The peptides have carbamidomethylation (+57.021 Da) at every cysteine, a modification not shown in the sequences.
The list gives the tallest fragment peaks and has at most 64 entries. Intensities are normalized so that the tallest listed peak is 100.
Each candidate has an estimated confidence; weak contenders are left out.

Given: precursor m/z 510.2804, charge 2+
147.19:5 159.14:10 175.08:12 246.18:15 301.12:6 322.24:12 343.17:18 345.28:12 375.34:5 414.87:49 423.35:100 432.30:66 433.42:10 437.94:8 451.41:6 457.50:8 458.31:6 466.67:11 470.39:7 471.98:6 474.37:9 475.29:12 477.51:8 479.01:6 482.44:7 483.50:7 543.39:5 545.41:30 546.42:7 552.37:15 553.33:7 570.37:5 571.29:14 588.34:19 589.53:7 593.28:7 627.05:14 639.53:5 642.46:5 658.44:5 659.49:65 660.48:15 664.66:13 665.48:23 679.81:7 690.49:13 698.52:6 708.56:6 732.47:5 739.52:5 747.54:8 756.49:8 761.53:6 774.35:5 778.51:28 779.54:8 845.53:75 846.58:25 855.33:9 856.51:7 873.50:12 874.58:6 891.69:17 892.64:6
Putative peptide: SSWNISVVK - 0.99
Calculated mass: 1018.5447 Da
Error: +1.5 ppm
Share of listed intensity explained: 58%
Backbone bonds with an ion: 7 of 8
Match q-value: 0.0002
Source protein: Uncharacterized protein C14orf93 (C14orf93, Q9H972)
Residues the ladder does not order: none
Identified fragments: 423.35 [y7^2]; 845.53 [y7]; 432.30 [y4]; 659.49 [y6]; 545.41 [y5]; 846.58 [y7 isotope]; 588.34 [b5]; 343.17 [b3-H2O]; 660.48 [y6 isotope]; 246.18 [y2]; 571.29 [b5-NH3]; 475.29 [b4]; 175.08 [b2]; 345.28 [y3]; 873.50 [b8]; 433.42 [y4 isotope]; 159.14 [imm. W]; 756.49 [b7-H2O]; 546.42 [y5 isotope]; 589.53 [b5 isotope]; 874.58 [b8 isotope]; 570.37 [b5-H2O]; 774.35 [b7]; 642.46 [y6-NH3]

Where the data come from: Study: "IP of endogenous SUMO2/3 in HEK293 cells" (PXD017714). The sample under study is from Homo sapiens. Experimental condition: strain: HEK293 Flp-In T-REx; material: cells; genotype: tetracycline-inducible BirA*-glucocorticoid receptor (wild type GR); treatment: vehicle (ethanol); time: 2 h; temperature: 37 °C (no heat shock); extract: SUMO2/3 immunoprecipitation. Digestion protease: trypsin. Tandem mass spectra were obtained on LTQ Orbitrap Elite by means of CID fragmentation. The fragment scans are low resolution (about ±0.5 m/z).